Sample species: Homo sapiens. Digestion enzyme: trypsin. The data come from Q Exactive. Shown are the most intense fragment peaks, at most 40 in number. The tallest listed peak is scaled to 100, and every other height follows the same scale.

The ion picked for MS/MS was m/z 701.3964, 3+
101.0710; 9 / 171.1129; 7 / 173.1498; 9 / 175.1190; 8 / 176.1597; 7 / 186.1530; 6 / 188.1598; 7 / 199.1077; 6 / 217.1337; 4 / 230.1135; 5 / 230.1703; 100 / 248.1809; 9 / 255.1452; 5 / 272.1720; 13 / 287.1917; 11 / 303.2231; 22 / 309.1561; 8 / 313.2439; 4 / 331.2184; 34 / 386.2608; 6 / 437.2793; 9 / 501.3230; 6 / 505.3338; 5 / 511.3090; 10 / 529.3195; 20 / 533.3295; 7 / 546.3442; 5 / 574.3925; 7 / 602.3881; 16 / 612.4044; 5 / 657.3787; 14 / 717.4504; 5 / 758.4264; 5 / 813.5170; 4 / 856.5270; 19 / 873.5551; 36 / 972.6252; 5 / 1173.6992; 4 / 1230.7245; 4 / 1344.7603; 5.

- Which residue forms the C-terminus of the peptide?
  R, that is, arginine.

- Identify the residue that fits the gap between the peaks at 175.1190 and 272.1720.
  Observed difference: 97.0530. Matching residue: proline (P). Residue mass: 97.0528.

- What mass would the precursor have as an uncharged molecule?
  The value is 2101.167 Da, the product of (m/z − 1.00728) and 3.

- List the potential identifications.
  (+229.16)-TPTQTNGSNVPFK(+229.16)PR
Assignment confidence: high
Other candidates: none

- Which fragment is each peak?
  101.07 → imm Q
171.11 → internal PT-CO
175.12 → y1
199.11 → internal PT
230.11 → internal TQ
230.17 → cleaved tag
255.15 → y2-NH3
272.17 → y2
303.22 → a1
331.22 → b1
437.28 → y5++
501.32 → a3
505.33 → internal FK(+229.16)
511.31 → b3-H2O
529.32 → b3
602.39 → internal PFK(+229.16)
612.40 → y3-NH3
657.38 → b4
758.43 → b5
856.53 → y5-NH3
873.56 → y5
972.63 → y6
1173.70 → y8
1230.72 → y9
1344.76 → y10

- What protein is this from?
  General transcription factor II-I (GTF2I, P78347), residues 703 to 717.